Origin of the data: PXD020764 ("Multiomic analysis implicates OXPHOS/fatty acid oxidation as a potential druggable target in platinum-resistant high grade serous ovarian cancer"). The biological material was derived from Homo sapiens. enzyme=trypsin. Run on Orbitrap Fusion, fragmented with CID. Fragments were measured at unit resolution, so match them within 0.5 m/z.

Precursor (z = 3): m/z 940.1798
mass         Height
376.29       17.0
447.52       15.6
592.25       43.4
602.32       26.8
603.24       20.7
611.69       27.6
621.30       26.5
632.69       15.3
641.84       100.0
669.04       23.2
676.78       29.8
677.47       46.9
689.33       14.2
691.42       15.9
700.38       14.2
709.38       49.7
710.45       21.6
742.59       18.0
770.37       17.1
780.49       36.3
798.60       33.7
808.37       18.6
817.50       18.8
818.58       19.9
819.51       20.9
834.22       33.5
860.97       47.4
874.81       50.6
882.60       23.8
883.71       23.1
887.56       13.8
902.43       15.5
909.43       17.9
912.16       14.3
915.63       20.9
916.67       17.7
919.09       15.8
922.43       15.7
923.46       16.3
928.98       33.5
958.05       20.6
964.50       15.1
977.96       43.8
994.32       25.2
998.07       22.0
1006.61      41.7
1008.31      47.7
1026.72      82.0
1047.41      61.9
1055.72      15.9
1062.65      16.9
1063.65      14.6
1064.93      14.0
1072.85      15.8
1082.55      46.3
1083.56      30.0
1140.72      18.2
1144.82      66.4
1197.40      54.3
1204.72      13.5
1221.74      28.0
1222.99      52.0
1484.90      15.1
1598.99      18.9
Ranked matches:
  (+229.16)-LIGDAAK(+42.01)NQVAMNPTNTVFDAK(+229.16) (confident, 99%)
Mods: a TMT 6/10/11-plex tag on the N-terminus, acetylation on K7 and a TMT 6/10/11-plex tag on K22 | Molecular formula: C118[13C]8H206N30[15N]2O38S | Theoretical neutral mass: 2817.5101 Da | Protein's organism: Homo sapiens | Measured neutral mass: 2817.518 Da | Stretches of unproven order: L1-A6, K7-Q9, P14-N16, F19-D20
Fragment assignments: 376.29 is y1; 447.52 is y2; 592.25 is b9²⁺; 641.84 is b10²⁺; 676.78 is b11²⁺; 691.42 is y4-H2O; 709.38 is y4; 710.45 is y4 isotope; 742.59 is b12²⁺; 770.37 is b6; 808.37 is y5; 909.43 is y6; 923.46 is b7-NH3; 1055.72 is b18²⁺; 1204.72 is y9-NH3; 1221.74 is y9